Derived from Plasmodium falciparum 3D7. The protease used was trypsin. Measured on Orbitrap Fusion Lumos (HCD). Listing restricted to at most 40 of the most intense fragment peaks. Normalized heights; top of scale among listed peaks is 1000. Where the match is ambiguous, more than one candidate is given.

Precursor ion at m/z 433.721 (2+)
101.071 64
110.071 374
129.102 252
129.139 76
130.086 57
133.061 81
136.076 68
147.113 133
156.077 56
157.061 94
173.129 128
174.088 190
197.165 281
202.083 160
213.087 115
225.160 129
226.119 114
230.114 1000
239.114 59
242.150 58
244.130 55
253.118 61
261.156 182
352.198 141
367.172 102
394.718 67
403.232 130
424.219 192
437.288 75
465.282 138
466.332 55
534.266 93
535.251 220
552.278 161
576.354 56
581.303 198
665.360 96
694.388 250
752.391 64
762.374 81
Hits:
  NSIQYNK, 0.99
PTMs: none
Elemental formula: C37H59N11O13
Explained intensity: 34%
Bonds covered: 6 of 6
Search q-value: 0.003
Organism: Plasmodium falciparum
Peptide ends: one end was not made by the enzyme
Order not fixed by the main ion series: none
Fragment assignments:
147.113 y1
261.156 y2
424.219 y3
552.278 y4
665.360 y5
752.391 y6
202.083 b2
129.102 y1-H2O
130.086 y1-NH3
244.130 y2-NH3
534.266 y4-H2O
535.251 y4-NH3
174.088 a2
101.071 imm(Q)
136.076 imm(Y)